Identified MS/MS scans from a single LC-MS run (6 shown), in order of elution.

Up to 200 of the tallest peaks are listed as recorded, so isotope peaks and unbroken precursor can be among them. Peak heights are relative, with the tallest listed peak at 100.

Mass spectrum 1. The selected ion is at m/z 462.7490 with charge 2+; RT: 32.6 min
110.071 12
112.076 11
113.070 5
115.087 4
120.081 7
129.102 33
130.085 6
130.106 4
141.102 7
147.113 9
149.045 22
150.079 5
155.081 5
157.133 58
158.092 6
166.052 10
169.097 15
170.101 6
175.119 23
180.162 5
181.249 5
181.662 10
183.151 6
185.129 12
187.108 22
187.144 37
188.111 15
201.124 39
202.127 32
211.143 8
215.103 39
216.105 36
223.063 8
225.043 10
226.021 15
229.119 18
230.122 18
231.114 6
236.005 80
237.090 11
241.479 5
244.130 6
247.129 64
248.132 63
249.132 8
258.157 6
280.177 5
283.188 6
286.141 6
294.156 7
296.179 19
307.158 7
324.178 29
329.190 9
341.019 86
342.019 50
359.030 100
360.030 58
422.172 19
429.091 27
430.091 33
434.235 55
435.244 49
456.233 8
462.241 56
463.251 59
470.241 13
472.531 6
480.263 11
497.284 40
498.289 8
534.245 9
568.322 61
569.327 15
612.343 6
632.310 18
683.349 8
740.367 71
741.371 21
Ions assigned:
157.133 a2
158.092 y1-17
175.119 y1
185.129 b2
286.141 LGD internal
497.284 y4
498.289 y4 M+1
568.322 y5
569.327 y5 M+1
683.349 y6
740.367 y7
741.371 y7 M+1
Sequence: ALGDAPPQR
Confidence: high
Explained intensity: 18% | Observed mass: 923.483 Da

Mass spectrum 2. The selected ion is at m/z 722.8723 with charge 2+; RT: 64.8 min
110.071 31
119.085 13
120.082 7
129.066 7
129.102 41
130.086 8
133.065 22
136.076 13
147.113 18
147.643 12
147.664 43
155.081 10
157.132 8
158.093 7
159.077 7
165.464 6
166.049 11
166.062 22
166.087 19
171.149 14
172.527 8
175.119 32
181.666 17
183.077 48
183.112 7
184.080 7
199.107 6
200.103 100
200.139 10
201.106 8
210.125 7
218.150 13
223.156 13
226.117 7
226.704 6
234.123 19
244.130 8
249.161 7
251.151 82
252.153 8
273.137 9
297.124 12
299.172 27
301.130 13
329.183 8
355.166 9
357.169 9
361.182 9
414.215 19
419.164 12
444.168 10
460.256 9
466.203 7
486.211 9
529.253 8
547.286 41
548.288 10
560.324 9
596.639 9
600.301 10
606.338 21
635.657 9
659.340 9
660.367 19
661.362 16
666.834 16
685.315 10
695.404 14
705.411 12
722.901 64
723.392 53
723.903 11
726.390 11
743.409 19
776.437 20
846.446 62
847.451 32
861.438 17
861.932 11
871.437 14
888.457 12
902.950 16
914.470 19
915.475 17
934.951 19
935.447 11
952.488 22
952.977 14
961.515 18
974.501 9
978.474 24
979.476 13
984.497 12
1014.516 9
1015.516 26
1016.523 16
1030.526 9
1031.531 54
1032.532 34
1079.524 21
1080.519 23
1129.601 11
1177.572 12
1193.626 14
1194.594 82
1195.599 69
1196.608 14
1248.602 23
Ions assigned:
110.071 imm H
120.082 imm F
136.076 imm Y
158.093 y1-17
175.119 y1
223.156 a2
251.151 b2
252.153 b2 M+1
361.182 y3
414.215 b3
486.211 HYGQ internal
846.446 y8
847.451 y8 M+1
974.501 y9
1031.531 y10
1032.532 y10 M+1
1177.572 y11-17
1194.594 y11
1195.599 y11 M+1
1196.608 y11 M+2
Sequence: IHYGQPGFAIADR
Confidence: high
Explained intensity: 29% | Observed mass: 1443.730 Da

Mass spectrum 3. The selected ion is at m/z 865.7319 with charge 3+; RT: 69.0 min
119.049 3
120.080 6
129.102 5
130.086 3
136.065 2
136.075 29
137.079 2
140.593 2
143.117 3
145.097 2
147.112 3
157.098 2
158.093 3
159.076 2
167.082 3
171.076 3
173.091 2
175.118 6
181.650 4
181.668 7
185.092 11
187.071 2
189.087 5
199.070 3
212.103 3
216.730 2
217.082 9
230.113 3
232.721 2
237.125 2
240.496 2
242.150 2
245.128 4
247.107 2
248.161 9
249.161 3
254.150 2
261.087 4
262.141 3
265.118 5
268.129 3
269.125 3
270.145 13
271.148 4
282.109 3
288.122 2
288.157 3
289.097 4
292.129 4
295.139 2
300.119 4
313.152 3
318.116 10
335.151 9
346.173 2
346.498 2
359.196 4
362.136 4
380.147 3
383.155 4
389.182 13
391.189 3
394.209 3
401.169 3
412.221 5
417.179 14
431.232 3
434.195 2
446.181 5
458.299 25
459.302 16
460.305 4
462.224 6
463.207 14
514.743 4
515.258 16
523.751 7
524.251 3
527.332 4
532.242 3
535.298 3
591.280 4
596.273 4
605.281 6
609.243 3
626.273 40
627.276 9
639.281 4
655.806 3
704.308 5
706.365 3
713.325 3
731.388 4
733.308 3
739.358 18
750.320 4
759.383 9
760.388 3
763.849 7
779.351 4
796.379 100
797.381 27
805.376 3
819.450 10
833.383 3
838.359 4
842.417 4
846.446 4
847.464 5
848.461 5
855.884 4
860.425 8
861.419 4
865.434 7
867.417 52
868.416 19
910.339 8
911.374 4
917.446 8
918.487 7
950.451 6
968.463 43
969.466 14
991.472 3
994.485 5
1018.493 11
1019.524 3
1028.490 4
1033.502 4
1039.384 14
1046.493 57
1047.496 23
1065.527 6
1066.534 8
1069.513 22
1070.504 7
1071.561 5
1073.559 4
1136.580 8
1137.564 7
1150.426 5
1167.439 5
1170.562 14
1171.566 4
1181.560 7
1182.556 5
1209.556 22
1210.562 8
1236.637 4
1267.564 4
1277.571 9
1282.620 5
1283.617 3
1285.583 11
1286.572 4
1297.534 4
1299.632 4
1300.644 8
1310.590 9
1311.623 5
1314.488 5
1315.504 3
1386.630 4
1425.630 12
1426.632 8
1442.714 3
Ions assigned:
120.080 imm F
136.075 imm Y
137.079 imm Y M+1
145.097 TA-28 internal
158.093 y1-17
159.076 GT internal
173.091 TA internal
175.118 y1
187.071 GE internal
189.087 TD-28 internal
199.070 TD-18 internal
212.103 b3-18
217.082 TD internal
230.113 b3
237.125 YT-28 internal
242.150 AGI internal
245.128 PF internal
247.107 YT-18 internal
265.118 YT internal
288.122 GTE internal
289.097 QC[Carbamidomethyl] internal
292.129 YQ internal
335.151 y2
362.136 YTD-18 internal
380.147 YTD internal
446.181 y3-17
463.207 y3
514.743 b10-18(2+)
515.258 b5
523.751 b10(2+)
524.251 b10(2+) M+1
532.242 PFTGE internal
596.273 b11-18(2+)
605.281 b11(2+)
609.243 y4-17
626.273 y4
627.276 y4 M+1
655.806 b12(2+)
704.308 b13-18(2+)
713.325 b13(2+)
731.388 a7
739.358 y5
759.383 b7
760.388 b7 M+1
763.849 b14(2+)
779.351 y6-17
796.379 y6
797.381 y6 M+1
842.417 b8-18
855.884 b16-18(2+)
860.425 b8
867.417 y7
868.416 y7 M+1
917.446 b9
950.451 y8-18
968.463 y8
969.466 y8 M+1
1018.493 a10
1028.490 b10-18
1046.493 b10
1047.496 b10 M+1
1069.513 y9
1170.562 y10
1171.566 y10 M+1
1181.560 a11
1182.556 a11 M+1
1209.556 b11
1210.562 b11 M+1
1285.583 y11
1386.630 y12
1425.630 b13
1426.632 b13 M+1
Sequence: AGTERPFTGEYTDTTTAGIYQC[Carbamidomethyl]R
Confidence: high
Explained intensity: 62% | Observed mass: 2594.174 Da
Likely interfering peptide: AALAHAGGGIVAESDPDDELEETTTK [z=3] - y1 147.112, y2 248.161, b6 535.298, b9 706.365, b10 819.450, y11 1277.571

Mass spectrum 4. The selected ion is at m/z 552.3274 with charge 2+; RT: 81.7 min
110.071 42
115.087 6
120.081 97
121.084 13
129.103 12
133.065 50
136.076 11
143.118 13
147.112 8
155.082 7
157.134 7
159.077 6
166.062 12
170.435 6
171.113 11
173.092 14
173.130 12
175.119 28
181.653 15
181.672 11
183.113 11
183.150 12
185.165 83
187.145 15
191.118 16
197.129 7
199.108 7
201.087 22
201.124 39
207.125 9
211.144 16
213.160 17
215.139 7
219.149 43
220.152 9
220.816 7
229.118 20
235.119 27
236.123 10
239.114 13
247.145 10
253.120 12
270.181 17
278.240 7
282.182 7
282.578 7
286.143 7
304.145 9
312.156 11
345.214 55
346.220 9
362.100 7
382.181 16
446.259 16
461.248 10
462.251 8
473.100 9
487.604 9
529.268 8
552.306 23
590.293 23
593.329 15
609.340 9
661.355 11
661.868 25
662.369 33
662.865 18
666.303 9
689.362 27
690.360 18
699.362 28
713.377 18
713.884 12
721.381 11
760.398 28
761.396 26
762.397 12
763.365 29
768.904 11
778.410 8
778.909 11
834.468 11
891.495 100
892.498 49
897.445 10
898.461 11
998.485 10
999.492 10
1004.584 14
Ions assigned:
120.081 imm F
121.084 imm F M+1
129.103 y1-18
147.112 y1
185.165 a2
213.160 b2
270.181 b3
345.214 y3
346.220 y3 M+1
446.259 y4
593.329 y5
834.468 y8
891.495 y9
892.498 y9 M+1
1004.584 y10
Sequence: VLGAGIFTPTK
Confidence: high
Explained intensity: 32% | Observed mass: 1102.640 Da

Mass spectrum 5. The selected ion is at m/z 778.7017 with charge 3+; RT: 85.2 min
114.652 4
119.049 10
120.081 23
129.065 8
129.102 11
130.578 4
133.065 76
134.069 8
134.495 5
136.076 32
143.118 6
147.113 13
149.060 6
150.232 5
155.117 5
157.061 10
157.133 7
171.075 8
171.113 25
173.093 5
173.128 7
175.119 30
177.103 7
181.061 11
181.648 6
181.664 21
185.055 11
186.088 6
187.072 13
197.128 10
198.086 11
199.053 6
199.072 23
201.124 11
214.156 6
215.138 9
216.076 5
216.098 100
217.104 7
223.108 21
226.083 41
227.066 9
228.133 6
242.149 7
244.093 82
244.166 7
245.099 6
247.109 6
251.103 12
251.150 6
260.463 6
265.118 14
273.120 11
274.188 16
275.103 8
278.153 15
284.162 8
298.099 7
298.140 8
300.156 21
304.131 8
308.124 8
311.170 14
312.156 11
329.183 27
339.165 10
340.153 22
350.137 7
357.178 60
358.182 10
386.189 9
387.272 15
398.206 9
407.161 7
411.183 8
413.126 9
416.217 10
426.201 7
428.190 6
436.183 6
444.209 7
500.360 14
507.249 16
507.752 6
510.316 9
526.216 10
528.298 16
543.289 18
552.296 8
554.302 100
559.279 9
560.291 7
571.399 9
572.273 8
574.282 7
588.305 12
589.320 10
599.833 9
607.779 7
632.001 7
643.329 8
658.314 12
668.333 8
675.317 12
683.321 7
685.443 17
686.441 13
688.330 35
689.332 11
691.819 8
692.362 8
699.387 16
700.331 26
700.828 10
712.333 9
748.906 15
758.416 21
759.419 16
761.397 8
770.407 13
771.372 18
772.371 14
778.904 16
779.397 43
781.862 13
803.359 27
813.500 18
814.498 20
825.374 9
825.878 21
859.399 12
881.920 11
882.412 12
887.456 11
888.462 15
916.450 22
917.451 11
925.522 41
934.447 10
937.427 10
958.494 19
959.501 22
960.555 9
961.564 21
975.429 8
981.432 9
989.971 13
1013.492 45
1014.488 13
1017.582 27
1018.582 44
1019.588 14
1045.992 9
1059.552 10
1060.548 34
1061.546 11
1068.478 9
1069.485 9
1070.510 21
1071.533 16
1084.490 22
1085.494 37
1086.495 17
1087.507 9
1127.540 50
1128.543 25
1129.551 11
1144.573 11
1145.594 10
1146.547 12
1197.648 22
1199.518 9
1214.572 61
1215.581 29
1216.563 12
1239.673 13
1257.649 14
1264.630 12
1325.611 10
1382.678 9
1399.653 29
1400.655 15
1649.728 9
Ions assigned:
129.102 y1-18
136.076 imm Y
147.113 y1
216.098 a2
217.104 a2 M+1
226.083 b2-18
227.066 b2-17
244.093 b2
245.099 b2 M+1
273.120 GQS internal
278.153 y2
308.124 SYG internal
329.183 a3
339.165 b3-18
340.153 b3-17
357.178 b3
358.182 b3 M+1
411.183 C[Carbamidomethyl]HL internal
413.126 DC[Carbamidomethyl]H internal
416.217 a4
426.201 b4-18
436.183 SYGQ internal
444.209 b4
507.249 y8(2+)
507.752 y8(2+) M+1
528.298 y4
572.273 b5
668.333 b6-17
688.330 y5
689.332 y5 M+1
691.819 y13-17(2+)
700.331 y13(2+)
700.828 y13(2+) M+1
781.862 y14(2+)
803.359 y6
825.374 y15(2+)
881.920 y16(2+)
916.450 y7
917.451 y7 M+1
937.427 y17-17(2+)
1013.492 y8
1014.488 y8 M+1
1070.510 y9
1085.494 b20-18(2+)
1127.540 y10
1128.543 y10 M+1
1129.551 y10 M+2
1214.572 y11
1215.581 y11 M+1
1325.611 y12-17
1399.653 y13
1400.655 y13 M+1
Sequence: NELSQISYGQSGGPLDC[Carbamidomethyl]HLMK
Confidence: high
Explained intensity: 38% | Observed mass: 2333.083 Da

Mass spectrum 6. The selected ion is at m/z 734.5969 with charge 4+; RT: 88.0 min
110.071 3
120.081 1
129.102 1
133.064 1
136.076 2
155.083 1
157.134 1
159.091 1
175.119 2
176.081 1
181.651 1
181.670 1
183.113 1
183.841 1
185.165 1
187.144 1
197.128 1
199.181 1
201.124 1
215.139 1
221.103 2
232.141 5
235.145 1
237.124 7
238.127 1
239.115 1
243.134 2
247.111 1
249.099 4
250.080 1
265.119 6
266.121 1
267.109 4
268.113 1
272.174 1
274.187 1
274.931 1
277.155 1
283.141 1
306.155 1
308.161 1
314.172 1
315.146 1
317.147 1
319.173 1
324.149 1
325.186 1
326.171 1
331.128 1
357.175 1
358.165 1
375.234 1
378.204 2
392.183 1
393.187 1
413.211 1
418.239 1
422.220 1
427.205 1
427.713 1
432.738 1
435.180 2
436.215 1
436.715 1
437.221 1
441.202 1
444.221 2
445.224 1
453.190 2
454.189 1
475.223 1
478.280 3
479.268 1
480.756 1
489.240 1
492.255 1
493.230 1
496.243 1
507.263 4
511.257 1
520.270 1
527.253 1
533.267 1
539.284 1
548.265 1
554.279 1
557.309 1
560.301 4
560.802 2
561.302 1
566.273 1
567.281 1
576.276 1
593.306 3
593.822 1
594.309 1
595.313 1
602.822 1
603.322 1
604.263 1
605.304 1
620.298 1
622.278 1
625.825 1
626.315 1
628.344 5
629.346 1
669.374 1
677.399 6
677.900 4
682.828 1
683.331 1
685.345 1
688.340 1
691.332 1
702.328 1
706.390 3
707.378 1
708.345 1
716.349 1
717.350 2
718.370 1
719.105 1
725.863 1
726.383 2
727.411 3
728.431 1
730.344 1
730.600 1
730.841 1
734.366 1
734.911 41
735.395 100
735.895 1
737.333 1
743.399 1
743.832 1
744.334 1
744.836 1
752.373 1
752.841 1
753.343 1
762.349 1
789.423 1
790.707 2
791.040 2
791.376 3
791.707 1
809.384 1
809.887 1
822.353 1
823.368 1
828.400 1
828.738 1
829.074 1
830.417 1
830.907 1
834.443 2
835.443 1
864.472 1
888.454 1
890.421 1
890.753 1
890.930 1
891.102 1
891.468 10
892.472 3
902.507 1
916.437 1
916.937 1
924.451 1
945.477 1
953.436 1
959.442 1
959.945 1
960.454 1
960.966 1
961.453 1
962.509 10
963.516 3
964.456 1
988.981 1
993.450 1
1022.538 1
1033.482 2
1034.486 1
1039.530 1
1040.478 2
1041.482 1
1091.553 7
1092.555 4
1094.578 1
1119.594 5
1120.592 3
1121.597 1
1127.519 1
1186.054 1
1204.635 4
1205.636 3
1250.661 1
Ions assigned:
110.071 imm H
120.081 imm F
136.076 imm Y
159.091 imm W
175.119 y1
232.141 y2
239.115 a2
249.099 b2-18
267.109 b2
268.113 b2 M+1
306.155 PAH internal
326.171 LPD internal
393.187 PGTH internal
427.205 b7-18(2+)
432.738 y8(2+)
435.180 b3-18
436.215 b7(2+)
436.715 b7(2+) M+1
444.221 y4
445.224 y4 M+1
453.190 b3
454.189 b3 M+1
492.255 PGTHV internal
548.265 b4-18
557.309 y5
560.301 y11(2+)
560.802 y11(2+) M+1
561.302 y11(2+) M+2
566.273 b4
625.825 y12(2+)
628.344 y6
629.346 y6 M+1
716.349 b6-18
727.411 y7
730.344 precursor-17(4+)
730.600 precursor-17(4+) M+1
752.841 b14-18(2+)
753.343 b14-18(2+) M+1
790.707 y23(3+)
791.040 y23(3+) M+1
791.376 y23(3+) M+2
791.707 y23(3+) M+3
828.400 y24(3+)
828.738 y24(3+) M+1
829.074 y24(3+) M+2
864.472 y8
890.421 y25(3+)
890.753 y25(3+) M+1
959.442 y19(2+)
959.945 y19(2+) M+1
960.454 y19(2+) M+2
1022.538 y10
1119.594 y11
1120.592 y11 M+1
1121.597 y11 M+2
Sequence: EHWLPAHFSGDGSTYMPGTHVALPDGR
Confidence: high
Explained intensity: 22% | Observed mass: 2934.358 Da

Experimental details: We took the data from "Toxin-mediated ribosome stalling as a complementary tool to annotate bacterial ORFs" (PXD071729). The sample derives from Mycobacterium tuberculosis H37Rv. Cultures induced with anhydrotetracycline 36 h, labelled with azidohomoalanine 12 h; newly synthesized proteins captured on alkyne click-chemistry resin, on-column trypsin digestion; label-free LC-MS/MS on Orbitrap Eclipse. The digestion used trypsin. These spectra were measured on Orbitrap Eclipse.